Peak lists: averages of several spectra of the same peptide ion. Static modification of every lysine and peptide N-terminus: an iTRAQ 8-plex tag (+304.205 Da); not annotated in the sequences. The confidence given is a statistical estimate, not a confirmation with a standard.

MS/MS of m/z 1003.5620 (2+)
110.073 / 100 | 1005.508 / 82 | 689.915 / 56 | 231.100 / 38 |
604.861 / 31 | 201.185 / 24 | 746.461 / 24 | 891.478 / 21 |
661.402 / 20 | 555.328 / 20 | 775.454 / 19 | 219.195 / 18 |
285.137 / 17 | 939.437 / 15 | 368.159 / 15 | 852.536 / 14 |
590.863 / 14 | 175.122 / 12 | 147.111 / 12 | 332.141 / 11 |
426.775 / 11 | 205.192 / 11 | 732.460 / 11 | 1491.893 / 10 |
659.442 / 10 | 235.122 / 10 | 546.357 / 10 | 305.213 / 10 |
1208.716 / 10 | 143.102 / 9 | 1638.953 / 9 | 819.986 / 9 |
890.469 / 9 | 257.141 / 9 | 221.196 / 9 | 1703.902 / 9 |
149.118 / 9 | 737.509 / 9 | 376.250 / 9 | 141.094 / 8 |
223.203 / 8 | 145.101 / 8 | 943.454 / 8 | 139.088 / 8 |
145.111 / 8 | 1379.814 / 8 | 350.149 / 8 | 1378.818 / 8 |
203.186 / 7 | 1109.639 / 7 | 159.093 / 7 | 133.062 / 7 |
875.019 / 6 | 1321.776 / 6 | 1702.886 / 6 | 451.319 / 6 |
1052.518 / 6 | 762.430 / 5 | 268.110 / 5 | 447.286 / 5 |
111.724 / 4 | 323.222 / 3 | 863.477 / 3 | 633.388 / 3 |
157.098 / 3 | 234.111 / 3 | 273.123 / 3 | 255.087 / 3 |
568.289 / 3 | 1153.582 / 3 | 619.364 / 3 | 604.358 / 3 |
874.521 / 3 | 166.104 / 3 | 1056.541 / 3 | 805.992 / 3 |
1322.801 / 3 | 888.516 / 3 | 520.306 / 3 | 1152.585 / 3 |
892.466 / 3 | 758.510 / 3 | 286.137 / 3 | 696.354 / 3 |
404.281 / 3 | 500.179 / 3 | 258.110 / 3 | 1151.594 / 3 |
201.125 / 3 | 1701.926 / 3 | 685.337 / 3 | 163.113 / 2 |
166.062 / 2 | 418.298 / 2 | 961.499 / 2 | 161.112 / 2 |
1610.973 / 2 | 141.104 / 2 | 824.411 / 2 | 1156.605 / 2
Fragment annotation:
ion	m/z
y2	231.100
y3	368.159
y6	685.337
b1	737.509
b2	852.536
b4	1109.639
b5	1208.716
b6	1321.776
b6^2	661.402
b7	1378.818
b7^2	689.915
b8	1491.893
b8^2	746.461
b9	1638.953
b9^2	819.986
b10^2	888.516
y3-H2O	350.149
a9	1610.973
imm(H)	110.073
cleaved tag	305.213
b6+i	1322.801
b7+i	1379.814
First choice: KDEQVIGIFHPD, firm, 99%
Calculated monoisotopic mass: 2005.1094 Da; Order not shown by the fragments: E3-Q4, P11-D12

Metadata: The biological source of the sample is Escherichia coli. Dissociation method: HCD.